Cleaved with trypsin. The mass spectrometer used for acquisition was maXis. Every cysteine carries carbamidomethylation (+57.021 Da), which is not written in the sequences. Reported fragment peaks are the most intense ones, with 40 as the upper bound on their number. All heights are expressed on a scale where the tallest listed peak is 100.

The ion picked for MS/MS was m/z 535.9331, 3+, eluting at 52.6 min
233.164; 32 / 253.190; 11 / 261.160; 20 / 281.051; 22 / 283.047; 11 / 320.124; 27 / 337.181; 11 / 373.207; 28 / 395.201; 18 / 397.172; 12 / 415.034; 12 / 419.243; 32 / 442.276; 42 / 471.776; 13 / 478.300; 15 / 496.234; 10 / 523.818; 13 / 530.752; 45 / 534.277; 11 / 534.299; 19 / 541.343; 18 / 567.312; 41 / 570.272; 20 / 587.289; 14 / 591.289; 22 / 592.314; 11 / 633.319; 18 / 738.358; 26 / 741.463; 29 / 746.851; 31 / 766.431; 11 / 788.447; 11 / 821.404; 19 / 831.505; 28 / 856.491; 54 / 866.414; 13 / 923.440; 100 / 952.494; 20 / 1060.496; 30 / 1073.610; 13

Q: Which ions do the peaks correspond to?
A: 923.44 [y8+] | 530.75 [y9++] | 233.16 [a2+] | 419.24 [y3+] | 746.85 [y13++] | 1060.50 [y9+] | 320.12 [int(FGD)] | 738.36 [y6+] | 591.29 [y5+] | 261.16 [b2+] | 587.29 [y10++] | 866.41 [y7+]

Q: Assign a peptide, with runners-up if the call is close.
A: IFGDLHGQFGDLMR (confidence 0.99)

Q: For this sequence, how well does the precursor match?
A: The mass error is +0.3 ppm, as the calculated m/z is 535.9329.

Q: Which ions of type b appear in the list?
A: b2.